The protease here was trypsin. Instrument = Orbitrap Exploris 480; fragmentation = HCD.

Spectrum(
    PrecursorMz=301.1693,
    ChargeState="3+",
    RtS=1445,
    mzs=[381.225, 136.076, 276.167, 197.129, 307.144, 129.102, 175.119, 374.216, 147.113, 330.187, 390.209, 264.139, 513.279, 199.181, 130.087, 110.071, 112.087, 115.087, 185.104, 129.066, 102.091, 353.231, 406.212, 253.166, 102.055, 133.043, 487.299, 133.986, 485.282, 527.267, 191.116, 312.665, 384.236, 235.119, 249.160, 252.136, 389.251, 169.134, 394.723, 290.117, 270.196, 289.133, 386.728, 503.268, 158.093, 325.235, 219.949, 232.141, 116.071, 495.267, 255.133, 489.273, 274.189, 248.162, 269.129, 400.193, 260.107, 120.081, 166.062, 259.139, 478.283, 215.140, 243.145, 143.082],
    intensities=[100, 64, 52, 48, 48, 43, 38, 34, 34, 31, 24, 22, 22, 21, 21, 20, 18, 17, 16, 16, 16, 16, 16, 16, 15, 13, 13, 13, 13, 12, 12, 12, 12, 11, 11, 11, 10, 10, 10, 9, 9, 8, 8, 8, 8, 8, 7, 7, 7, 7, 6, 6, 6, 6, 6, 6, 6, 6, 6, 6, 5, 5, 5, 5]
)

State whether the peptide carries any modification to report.
The answer is yes: carbamidomethylation on C6.

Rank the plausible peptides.
EIRPVC[+57.0215]K
Confidence: 99%

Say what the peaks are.
b(3)-H2O (381.225), y(2) (307.144), y(1)-H2O (129.102), y(1) (147.113), y(5)²⁺ (330.187), y(1)-NH3 (130.087), imm R-NH3 (112.087), int. RPV (353.231), y(3) (406.212), a(1) (102.055), imm C(cam) (133.043), b(3)-H2O²⁺ (191.116), y(4)²⁺ (252.136), y(2)-NH3 (290.117), y(2)-H2O (289.133), y(6)²⁺ (386.728), y(4) (503.268), b(4)-H2O (478.283), a(2) (215.140)

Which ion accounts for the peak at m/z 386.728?
Assignment for m/z 386.728: y(6)²⁺, i.e. the last 6 residues (IRPVCK), charge 2+.

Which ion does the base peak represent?
m/z 381.225 is assigned as b(3)-H2O, that is, the first 3 residues (EIR), charge 1+ after loss of water.